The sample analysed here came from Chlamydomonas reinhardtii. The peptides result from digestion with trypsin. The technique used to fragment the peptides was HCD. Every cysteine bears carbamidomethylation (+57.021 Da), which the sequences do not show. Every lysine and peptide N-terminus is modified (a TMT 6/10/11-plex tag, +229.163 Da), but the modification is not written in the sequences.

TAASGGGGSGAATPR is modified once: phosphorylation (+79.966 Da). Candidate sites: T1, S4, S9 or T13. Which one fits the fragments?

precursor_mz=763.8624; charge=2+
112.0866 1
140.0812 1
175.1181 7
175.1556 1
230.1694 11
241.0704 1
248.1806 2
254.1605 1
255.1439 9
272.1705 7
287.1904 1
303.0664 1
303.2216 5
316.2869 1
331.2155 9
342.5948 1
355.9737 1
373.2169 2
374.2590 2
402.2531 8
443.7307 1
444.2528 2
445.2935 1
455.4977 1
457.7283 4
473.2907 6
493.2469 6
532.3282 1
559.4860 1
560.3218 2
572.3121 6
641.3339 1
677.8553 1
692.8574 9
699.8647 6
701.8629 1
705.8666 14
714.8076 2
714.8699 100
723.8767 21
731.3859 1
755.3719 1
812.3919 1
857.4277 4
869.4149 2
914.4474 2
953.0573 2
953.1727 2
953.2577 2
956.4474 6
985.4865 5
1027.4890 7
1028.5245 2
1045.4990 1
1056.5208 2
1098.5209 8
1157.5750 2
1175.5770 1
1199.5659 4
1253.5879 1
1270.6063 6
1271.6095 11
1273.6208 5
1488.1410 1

y3 at 373.2169, y4 at 444.2528 and y6 at 572.3121 can be explained by S9 but not by T13. Evidence: b4 at 560.3218 and b7 at 731.3859. Fits S9. Does not fit S4. The evidence from b1 at 331.2155, b2 at 402.2531 and b3 at 473.2907 fits S9 and not T1. Modified at S9: TAASGGGGS(ph)GAATPR.

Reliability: very high, 99%
Peak annotations:
112.0866 imm. R-NH3
175.1181 y1
230.1694 intact tag
254.1605 y2-H2O
255.1439 y2-NH3
272.1705 y2
303.2216 a1
331.2155 b1
373.2169 y3
374.2590 a2
402.2531 b2
444.2528 y4
445.2935 a3
473.2907 b3
532.3282 a4
560.3218 b4
572.3121 y6
641.3339 y7-H3PO4
714.8699 precursor-H3PO4++
731.3859 b7
755.3719 y9-H3PO4
812.3919 y10-H3PO4
857.4277 b9-H3PO4
869.4149 y11-H3PO4
914.4474 b10-H3PO4
956.4474 y12-H3PO4
985.4865 b11-H3PO4
1027.4890 y13-H3PO4
1056.5208 b12-H3PO4
1098.5209 y14-H3PO4
1157.5750 b13-H3PO4